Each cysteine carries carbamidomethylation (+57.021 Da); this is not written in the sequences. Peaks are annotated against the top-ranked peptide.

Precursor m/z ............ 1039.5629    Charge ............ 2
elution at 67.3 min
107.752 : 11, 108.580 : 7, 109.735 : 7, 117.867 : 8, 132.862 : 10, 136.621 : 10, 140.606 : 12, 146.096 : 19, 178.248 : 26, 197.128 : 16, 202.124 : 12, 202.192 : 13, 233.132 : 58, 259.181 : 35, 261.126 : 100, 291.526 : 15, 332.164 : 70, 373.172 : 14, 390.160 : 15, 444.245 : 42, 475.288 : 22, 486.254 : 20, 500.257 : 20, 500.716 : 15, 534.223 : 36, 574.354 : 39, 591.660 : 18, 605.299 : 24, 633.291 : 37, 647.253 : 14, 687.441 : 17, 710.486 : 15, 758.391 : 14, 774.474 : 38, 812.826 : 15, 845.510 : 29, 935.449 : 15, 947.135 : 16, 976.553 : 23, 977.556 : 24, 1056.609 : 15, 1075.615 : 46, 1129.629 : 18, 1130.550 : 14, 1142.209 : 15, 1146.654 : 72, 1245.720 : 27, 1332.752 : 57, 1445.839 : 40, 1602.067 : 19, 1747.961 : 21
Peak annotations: b2-CH4SO 197.13, a2 233.13, b2 261.13, b3 332.16, int ASDV 373.17, y4 475.29, b5 534.22, y5 574.35, a6 605.30, b6 633.29, y6 687.44, y7 774.47, y8 845.51, y9 976.55, y9 iso1 977.56, y10 1075.62, y11-NH3 1129.63, y11 1146.65, y12 1245.72, y13 1332.75, y14 1445.84
Leading candidate: M[+15.9949]LASDVLSVAVMASIVNTLK, probability 99%
Molecular formula: C90H160N22O29S2 | Monoisotopic mass: 2077.1163 Da | Matched intensity: 62% | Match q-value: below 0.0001 | Measured neutral mass: 2077.111 Da | Stretches of unproven order: M1-L2, S4-D5, N17-K20

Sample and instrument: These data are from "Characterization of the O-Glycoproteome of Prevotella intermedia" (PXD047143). Source organism: Prevotella intermedia ATCC 25611 = DSM 20706. Sample conditions: strain: ATCC 25611. Digestion protease: trypsin. Instrument = Orbitrap Fusion Lumos.